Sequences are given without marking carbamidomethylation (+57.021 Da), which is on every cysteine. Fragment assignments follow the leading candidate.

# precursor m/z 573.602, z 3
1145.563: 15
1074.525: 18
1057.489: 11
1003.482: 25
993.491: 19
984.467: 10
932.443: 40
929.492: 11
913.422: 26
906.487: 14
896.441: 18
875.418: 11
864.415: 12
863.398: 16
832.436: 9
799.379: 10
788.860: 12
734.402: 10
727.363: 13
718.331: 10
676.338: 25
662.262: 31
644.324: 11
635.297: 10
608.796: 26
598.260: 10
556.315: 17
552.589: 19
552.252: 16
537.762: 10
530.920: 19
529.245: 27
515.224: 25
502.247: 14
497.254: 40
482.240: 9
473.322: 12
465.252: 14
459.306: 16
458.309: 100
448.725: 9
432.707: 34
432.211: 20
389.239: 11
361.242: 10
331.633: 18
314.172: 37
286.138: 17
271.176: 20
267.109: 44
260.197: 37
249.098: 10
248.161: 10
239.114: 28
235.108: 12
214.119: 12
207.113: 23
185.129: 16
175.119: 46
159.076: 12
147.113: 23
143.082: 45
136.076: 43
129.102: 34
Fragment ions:
147.113 y1 +K
473.322 y4 +LRG
875.418 y8
932.443 y9 +G
1003.482 y10 +A
502.247 y10^2
1074.525 y11 +A
537.762 y11^2
1145.563 y12 +A
608.796 y13^2 +A
644.324 y14^2 +A
788.860 y17^2 +SSD
143.082 b2 +AA
129.102 y1-H2O
1057.489 y11-NH3
529.245 y11-NH3^2
214.119 int(AAA)
Suggested sequence: AASSDAAAAAGGDDDLRGK
Estimated probability: 99%
Alternatives: -
PTMs: none | Formula: C67H111N23O30 | Theoretical neutral mass: 1717.7867 Da | Matched intensity: 26% | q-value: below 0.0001

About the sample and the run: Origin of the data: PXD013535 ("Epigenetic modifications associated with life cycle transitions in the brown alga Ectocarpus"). The biological source of the sample is Ectocarpus siliculosus. Digested with trypsin. Acquired on Q Exactive HF-X with HCD.